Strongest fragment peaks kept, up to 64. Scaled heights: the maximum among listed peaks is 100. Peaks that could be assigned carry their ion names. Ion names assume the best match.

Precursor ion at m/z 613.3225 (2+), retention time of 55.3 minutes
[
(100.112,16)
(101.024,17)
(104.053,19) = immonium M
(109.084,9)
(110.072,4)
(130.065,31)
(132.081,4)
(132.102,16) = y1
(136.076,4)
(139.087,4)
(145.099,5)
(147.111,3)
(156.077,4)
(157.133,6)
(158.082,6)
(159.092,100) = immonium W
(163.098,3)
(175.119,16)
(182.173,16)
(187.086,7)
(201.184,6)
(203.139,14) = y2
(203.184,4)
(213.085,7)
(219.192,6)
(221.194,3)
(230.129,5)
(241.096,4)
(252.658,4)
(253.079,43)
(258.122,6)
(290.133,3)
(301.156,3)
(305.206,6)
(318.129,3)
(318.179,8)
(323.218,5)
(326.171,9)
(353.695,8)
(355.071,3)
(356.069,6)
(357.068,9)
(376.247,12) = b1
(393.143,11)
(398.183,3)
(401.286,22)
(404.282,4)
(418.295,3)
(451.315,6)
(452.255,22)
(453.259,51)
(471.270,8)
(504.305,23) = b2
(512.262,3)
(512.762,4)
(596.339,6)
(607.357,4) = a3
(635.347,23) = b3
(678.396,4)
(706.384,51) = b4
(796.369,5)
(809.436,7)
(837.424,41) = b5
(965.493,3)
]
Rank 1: (itraq8)-AQMAMWAI (prob. 99%)
Calculated mass: 1224.6302 Da | Precursor error: +0.2 ppm | Matched intensity: 40% | Bond coverage: 7 of 7 | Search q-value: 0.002 | Protein match: Alpha-galactosidase (C7M84_008819, A0A3R7M4M2) | Location: 379-386 | Organism: Penaeus vannamei | Measured neutral mass: 1224.630 Da | Peptide ends: one end was not made by the enzyme | Order not fixed by the main ion series: none

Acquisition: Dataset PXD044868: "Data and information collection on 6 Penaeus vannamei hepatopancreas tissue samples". The material is from Penaeus vannamei. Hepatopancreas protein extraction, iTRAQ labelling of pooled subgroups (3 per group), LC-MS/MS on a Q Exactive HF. Sample details: material: hepatopancreas; treatment: white spot syndrome virus infection; time: 12 h post infection. The proteins underwent trypsin digestion. Acquisition was done on Q Exactive HF.